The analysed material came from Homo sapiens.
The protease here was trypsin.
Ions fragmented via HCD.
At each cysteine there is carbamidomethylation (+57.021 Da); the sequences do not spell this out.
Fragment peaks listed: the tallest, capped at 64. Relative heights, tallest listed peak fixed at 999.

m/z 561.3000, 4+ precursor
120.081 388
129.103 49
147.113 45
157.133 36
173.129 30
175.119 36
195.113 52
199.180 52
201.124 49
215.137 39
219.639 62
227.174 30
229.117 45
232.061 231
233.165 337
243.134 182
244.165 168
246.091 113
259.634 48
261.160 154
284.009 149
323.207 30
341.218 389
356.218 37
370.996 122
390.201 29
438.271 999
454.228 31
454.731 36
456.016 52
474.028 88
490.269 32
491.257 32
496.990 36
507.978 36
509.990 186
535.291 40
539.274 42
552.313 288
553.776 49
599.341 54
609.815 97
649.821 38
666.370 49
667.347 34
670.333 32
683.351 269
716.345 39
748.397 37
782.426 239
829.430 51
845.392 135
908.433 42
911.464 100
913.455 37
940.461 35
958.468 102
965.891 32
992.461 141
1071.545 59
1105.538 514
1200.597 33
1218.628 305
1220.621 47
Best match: FLETEKDELILEVMNPPPK
Confidence: near certain, 99%
Modifications: none; Matched intensity: 74%; Protein: tRNA pseudouridine synthase Pus10 (PUS10, Q3MIT2); Position in protein: 51-69; Neutral mass: 2241.171 Da
Peak annotations: 147.113 y1 | 244.165 y2 | 341.218 y3 | 438.271 y4 | 219.639 y4^2 | 552.313 y5 | 683.351 y6 | 782.426 y7 | 911.464 y8 | 261.160 b2 | 390.201 b3 | 491.257 b4 | 748.397 b6 | 992.461 b8 | 1105.538 b9 | 1218.628 b10 | 609.815 b10^2 | 129.103 y1-H2O | 323.207 y3-H2O | 535.291 y5-NH3 | 845.392 b7-H2O | 233.165 a2 | 195.113 internal PP | 199.180 internal LI-CO | 201.124 internal EV-CO | 215.137 internal LE-CO | 227.174 internal LI | 229.117 internal EV | 243.134 internal LE | 246.091 internal MN | 356.218 internal ELI | 120.081 imm. F